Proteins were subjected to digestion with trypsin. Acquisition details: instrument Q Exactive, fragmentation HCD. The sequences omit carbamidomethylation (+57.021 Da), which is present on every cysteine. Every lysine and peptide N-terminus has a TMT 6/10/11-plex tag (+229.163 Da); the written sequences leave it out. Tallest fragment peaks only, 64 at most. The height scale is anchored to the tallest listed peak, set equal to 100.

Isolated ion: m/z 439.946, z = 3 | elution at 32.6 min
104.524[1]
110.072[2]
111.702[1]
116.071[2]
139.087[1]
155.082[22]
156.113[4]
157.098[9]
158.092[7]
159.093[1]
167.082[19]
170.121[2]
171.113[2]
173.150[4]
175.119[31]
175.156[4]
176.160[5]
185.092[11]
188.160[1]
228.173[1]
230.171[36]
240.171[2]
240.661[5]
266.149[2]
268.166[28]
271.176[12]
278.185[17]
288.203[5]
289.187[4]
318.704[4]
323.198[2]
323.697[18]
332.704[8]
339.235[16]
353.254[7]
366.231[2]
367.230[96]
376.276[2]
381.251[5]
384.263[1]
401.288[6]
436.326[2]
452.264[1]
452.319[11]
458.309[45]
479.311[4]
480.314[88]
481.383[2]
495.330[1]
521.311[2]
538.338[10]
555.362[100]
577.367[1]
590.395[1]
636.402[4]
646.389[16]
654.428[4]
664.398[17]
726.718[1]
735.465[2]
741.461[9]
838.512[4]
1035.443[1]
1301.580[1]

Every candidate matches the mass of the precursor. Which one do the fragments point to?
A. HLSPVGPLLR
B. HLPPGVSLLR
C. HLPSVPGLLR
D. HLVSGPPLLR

Answer: C

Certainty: 99%
Peak identities: 110.072 (H immonium), 155.082 (int(PG)), 157.098 (int(PS-CO)), 158.092 (y1-NH3), 167.082 (int(PS-H2O)), 171.113 (int(GL)), 175.119 (y1), 185.092 (int(PS)), 230.171 (tag ion), 240.661 (b2++), 268.166 (int(PGL)), 271.176 (y2-NH3), 278.185 (y5++), 288.203 (y2), 289.187 (b3++), 323.697 (b4-H2O++), 332.704 (b4++), 339.235 (a1), 367.230 (b1), 381.251 (int(PGLL)), 384.263 (y3-NH3), 401.288 (y3), 452.319 (a2), 458.309 (y4), 480.314 (b2), 538.338 (y5-NH3), 555.362 (y5), 577.367 (b3), 636.402 (a4), 646.389 (b4-H2O), 654.428 (y6), 664.398 (b4), 741.461 (y7), 838.512 (y8)